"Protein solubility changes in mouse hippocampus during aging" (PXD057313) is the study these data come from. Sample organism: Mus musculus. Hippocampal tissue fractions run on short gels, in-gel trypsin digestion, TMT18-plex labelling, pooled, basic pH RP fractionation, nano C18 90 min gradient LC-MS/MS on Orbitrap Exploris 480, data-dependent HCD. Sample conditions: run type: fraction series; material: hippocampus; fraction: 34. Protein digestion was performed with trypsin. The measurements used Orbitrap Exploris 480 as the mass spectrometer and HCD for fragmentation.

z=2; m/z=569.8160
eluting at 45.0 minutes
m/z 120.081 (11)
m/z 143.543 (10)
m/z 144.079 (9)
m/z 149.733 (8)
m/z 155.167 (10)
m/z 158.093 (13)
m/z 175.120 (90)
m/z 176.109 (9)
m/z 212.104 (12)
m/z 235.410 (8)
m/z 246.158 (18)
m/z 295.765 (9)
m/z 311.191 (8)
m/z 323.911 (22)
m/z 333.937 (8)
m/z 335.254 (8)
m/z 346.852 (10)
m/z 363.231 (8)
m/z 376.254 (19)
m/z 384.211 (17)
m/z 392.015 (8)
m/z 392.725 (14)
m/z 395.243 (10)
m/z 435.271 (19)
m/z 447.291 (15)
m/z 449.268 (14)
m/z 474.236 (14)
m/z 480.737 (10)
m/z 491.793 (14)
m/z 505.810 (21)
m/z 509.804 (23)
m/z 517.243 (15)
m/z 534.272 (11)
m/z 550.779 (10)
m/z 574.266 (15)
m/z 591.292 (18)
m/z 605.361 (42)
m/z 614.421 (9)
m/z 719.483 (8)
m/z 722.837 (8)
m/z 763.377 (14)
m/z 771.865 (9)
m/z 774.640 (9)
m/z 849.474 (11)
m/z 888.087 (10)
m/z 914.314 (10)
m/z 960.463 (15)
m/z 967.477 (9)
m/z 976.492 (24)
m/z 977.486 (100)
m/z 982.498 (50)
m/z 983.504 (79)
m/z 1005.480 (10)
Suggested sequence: (+304.21)-AATGPFDR
Confidence: very strong
PTMs: a TMTpro tag on the N-terminus; Elemental formula: C44[13C]7H80N12[15N]2O15; Monoisotopic mass: 1137.6103 Da; Intensity explained: 27%; Bond coverage: 5 of 7; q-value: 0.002; Protein's organism: Mus musculus; Observed mass: 1137.617 Da; Order taken from the database: P5-D7
Peaks accounted for:
| m/z | ion |
|---|---|
| 175.12 | y_1 |
| 534.27 | y_4 |
| 591.29 | y_5 |
| 763.38 | y_7 |
| 376.25 | b_1 |
| 447.29 | b_2 |
| 605.36 | b_4 |
| 158.09 | y_1-NH3 |
| 517.24 | y_4-NH3 |
| 574.27 | y_5-NH3 |
| 120.08 | imm(F) |